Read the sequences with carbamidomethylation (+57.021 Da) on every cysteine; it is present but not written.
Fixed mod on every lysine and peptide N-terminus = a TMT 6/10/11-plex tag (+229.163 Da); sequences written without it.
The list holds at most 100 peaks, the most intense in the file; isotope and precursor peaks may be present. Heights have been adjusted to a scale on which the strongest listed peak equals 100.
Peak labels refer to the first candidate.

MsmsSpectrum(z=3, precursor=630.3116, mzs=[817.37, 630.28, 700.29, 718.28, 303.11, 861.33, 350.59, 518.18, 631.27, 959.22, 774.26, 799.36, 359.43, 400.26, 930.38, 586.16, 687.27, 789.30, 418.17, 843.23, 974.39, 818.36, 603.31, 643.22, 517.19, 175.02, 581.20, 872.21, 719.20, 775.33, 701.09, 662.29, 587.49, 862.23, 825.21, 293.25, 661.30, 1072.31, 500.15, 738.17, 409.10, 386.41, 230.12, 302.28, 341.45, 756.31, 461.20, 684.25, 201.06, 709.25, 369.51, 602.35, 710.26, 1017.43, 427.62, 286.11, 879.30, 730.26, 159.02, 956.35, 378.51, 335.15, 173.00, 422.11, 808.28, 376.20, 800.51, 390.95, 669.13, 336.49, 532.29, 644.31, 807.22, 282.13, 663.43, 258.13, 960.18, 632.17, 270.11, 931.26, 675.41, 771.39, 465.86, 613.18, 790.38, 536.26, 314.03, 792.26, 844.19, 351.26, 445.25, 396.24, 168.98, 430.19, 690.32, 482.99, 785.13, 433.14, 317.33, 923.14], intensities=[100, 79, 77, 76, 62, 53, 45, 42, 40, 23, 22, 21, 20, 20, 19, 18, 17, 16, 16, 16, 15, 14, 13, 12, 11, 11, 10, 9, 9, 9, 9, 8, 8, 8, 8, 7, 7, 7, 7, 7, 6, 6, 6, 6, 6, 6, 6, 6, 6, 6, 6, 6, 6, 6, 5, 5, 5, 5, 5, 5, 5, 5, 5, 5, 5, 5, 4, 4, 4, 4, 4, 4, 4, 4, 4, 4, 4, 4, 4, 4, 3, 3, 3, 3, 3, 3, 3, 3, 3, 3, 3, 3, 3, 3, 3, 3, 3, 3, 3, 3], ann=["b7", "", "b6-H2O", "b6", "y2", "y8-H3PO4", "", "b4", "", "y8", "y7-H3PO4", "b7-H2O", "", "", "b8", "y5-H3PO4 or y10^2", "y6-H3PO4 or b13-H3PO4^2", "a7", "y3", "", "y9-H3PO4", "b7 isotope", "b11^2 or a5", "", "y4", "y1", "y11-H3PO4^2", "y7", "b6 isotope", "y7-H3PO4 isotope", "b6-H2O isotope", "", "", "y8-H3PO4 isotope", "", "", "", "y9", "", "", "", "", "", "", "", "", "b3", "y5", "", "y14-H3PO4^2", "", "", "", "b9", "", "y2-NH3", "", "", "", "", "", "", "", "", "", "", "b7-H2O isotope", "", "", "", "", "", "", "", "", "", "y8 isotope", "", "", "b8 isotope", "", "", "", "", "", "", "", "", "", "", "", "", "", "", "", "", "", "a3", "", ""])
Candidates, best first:
#1 SGSGISVISSTS[Phospho]VDQR 85%
#2 SGSGISVISST[Phospho]SVDQR 5%
Molecular formula: C71[13C]4H131N21[15N]O32P | Theoretical neutral mass: 1887.9142 Da | Protein: Intersectin-1 (ITSN1, Q15811) | Species: Homo sapiens

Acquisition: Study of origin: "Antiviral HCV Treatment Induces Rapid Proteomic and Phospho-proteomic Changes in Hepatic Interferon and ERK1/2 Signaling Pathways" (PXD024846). Species: Homo sapiens. Mass spectrometer used: Orbitrap Fusion. Expect fragment mass errors of up to 0.5 m/z.